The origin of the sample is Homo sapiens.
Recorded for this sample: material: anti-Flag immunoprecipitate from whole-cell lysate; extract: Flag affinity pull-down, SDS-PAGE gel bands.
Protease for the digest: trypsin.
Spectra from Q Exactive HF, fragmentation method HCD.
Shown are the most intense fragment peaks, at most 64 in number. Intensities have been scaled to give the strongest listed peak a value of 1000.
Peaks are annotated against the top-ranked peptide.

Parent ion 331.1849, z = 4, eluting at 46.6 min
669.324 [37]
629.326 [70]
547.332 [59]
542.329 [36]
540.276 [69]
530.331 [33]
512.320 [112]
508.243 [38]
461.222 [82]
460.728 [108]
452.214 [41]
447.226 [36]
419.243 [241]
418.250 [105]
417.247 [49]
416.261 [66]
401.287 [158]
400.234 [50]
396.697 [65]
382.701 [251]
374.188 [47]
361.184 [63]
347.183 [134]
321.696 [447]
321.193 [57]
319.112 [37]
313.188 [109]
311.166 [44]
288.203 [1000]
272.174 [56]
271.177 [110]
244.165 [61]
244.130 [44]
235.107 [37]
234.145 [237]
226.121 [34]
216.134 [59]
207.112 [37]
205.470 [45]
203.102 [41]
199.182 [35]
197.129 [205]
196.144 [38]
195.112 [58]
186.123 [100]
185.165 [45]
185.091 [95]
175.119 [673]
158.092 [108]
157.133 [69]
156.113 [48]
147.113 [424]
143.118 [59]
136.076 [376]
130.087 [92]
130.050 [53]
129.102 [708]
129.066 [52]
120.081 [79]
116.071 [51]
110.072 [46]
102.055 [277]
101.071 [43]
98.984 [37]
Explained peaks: 102.055 is immonium E, 136.076 is immonium Y, 158.092 is y1-NH3, 175.119 is y1, 186.123 is b2, 271.177 is y2-NH3, 288.203 is y2, 361.184 is b6++, 396.697 is b7++, 401.287 is y3, 452.214 is b8-H2O++, 461.222 is b8++, 512.320 is y4-H2O, 530.331 is y4, 540.276 is b5-H2O
Peptide: GKDKEYAEIIR
Certainty: 0.99
Modified residues: none
Calculated mass: 1320.7038 Da
Error: +5.1 ppm
Explained intensity: 40%
Bonds covered: 6 of 10
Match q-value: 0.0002
Organism: Homo sapiens
Stretches of unproven order: G1-K2, D3-Y6